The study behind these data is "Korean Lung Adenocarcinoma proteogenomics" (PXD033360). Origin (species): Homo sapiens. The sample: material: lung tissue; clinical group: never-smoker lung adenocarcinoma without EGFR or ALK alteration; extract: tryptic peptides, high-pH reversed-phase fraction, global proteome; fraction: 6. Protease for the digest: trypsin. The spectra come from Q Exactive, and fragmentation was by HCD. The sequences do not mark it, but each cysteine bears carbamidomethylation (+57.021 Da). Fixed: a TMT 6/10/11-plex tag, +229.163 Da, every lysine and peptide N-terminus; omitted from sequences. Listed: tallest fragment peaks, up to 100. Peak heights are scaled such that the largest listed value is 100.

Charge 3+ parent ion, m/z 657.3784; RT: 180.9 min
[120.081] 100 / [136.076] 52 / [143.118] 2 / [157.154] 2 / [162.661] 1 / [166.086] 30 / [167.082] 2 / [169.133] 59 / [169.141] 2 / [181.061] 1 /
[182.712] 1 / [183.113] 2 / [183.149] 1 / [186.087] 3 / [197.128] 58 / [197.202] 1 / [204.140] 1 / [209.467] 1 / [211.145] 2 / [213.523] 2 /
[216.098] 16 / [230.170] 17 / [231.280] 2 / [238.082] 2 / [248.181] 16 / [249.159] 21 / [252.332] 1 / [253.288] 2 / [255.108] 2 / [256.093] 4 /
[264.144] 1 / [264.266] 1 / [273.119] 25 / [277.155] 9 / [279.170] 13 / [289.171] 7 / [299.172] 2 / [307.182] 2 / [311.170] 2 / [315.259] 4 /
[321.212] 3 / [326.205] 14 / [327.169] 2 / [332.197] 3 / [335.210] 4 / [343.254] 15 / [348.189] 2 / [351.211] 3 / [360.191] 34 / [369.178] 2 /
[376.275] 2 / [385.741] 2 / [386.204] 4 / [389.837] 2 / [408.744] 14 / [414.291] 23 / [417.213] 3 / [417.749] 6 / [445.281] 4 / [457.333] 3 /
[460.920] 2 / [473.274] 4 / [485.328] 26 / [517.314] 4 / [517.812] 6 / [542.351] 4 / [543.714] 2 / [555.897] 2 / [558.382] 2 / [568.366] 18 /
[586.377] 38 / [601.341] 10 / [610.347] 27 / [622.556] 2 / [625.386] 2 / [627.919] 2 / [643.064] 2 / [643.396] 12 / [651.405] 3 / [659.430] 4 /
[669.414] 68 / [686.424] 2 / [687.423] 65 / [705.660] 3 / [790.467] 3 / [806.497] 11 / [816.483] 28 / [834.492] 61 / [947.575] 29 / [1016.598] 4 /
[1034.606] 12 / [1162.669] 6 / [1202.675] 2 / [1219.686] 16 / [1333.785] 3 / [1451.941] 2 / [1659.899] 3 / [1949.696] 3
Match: LAATTFISQGIPVYLF (confident)
Modified residues: only the fixed ones | Molecular formula: C93[13C]4H149N18[15N]O24 | Mass error: +0.3 ppm | Backbone bonds with an ion: 12 of 15 | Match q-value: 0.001 | Organism: Homo sapiens | Neutral mass: 1969.113 Da | Termini: one end was not made by the enzyme | Order not shown by the fragments: I11-Y14
Peak identities: imm. F = 120.081, b5-H2O = 669.414, b5 = 687.423, b6 = 834.492, int(PV-CO) = 169.133, int(PV) = 197.128, imm. Y = 136.076, b4 = 586.377, int(PVY) = 360.191, y1 = 166.086, b7 = 947.575, b6-H2O = 816.483, b3 = 485.328, int(SQG) = 273.119, b2 = 414.291, int(YL-CO) = 249.159, b4-H2O = 568.366, tag ion = 230.170, int(SQ) = 216.098, b10 = 1219.686, b1 = 343.254, y2 = 279.170, b8 = 1034.606, a6 = 806.497, int(YL) = 277.155, b9 = 1162.669, b8-H2O = 1016.598, int(IPVY) = 473.274, int(ISQG) = 386.204, a5 = 659.430, a1 = 315.259, int(QG) = 186.087, a3 = 457.333, int(QGI) = 299.172, a4 = 558.382, int(FIS) = 348.189, int(IP) = 211.145, int(SQG-H2O) = 255.108, int(IP-CO) = 183.149